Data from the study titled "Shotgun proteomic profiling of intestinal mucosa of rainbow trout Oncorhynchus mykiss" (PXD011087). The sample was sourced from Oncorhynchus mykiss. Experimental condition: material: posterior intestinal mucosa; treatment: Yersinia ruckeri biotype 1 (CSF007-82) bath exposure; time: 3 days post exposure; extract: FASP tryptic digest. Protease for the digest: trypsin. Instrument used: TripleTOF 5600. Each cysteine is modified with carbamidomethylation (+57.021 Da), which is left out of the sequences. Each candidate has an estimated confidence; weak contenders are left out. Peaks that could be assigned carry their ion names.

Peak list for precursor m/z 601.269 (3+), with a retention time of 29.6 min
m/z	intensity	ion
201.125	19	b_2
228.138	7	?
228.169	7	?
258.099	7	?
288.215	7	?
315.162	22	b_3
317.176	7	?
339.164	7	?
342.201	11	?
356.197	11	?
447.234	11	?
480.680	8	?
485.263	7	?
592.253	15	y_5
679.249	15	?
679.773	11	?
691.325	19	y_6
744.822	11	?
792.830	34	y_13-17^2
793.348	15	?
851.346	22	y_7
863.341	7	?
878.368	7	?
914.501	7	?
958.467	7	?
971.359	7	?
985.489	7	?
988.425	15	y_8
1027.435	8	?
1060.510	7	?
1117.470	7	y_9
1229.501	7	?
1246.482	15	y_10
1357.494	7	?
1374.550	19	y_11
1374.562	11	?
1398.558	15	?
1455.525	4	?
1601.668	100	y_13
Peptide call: SINIQEEHCVCNNGK
Estimated probability: 0.99
Modified residues: only the fixed ones; Elemental formula: C71H116N24O27S2; Monoisotopic mass: 1800.7883 Da; Share of listed intensity explained: 53%; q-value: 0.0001; Stretches of unproven order: S1-I2, C11-K15